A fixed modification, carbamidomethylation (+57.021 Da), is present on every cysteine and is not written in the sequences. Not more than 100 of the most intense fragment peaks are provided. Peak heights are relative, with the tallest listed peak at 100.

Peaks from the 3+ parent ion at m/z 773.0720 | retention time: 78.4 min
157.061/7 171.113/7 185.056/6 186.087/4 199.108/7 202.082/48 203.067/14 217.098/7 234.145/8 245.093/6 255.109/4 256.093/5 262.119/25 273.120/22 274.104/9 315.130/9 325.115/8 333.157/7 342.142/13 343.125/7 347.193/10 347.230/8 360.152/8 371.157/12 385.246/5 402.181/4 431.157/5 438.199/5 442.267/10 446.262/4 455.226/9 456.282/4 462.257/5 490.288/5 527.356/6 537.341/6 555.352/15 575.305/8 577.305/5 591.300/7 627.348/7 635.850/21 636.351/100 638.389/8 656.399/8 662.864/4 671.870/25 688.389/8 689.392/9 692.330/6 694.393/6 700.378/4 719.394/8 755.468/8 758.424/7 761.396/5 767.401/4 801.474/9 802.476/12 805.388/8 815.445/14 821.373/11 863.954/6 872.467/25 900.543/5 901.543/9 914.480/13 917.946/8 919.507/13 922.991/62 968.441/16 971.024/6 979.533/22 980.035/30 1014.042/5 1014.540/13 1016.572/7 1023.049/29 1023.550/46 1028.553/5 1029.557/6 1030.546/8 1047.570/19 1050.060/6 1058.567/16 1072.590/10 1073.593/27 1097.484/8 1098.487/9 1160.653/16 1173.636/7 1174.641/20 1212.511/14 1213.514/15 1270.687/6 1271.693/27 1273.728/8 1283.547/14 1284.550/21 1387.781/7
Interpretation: SNASLTNNQNLIQSLKEDLSK - 99%
Mods: none
Formula: C96H165N29O37
Calculated monoisotopic mass: 2316.1921 Da
Precursor error: +0.9 ppm
Share of listed intensity explained: 45%
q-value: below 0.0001
Measured neutral mass: 2316.194 Da
Fragment annotation: 185.056 [b2-NH3], 202.082 [b2], 234.145 [y2], 255.109 [b3-H2O], 256.093 [b3-NH3], 273.120 [b3], 342.142 [b4-H2O], 343.125 [b4-NH3], 347.230 [y3], 360.152 [b4], 442.267 [int LIQS], 455.226 [b5-H2O], 462.257 [y4], 591.300 [y5], 694.393 [y12²⁺], 719.394 [y6], 758.424 [y13²⁺], 767.401 [precursor-NH3³⁺], 815.445 [y14²⁺], 863.954 [b16²⁺], 872.467 [y15²⁺], 914.480 [y16-NH3²⁺], 919.507 [y8], 922.991 [y16²⁺], 971.024 [y17-NH3²⁺], 979.533 [y17²⁺], 980.035 [y17²⁺ M+1], 1014.042 [y18-H2O²⁺], 1014.540 [y18-NH3²⁺], 1023.049 [y18²⁺], 1023.550 [y18²⁺ M+1], 1029.557 [y9-H2O], 1030.546 [y9-NH3], 1047.570 [y9], 1050.060 [y19-NH3²⁺], 1058.567 [y19²⁺], 1160.653 [y10], 1273.728 [y11], 1387.781 [y12]
Likely co-fragmented peptide: FNADEFEDMVAEK, 2+, precursor 772.84. Ions: 262.119 [b2], 333.157 [b3], 347.193 [y3], 446.262 [y4], 577.305 [y5], 692.330 [y6], 821.373 [y7], 968.441 [y8], 1097.484 [y9], 1212.511 [y10], 1283.547 [y11]

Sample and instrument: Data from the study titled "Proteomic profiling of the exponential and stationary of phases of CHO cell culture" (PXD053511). Sample origin: Cricetulus griseus. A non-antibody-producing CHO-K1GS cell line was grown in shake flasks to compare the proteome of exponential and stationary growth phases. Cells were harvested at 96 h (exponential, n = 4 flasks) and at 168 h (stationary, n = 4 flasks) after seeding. Enzyme used for proteolysis: trypsin. The fragmentation method was HCD, and the measurements were made on Orbitrap Eclipse.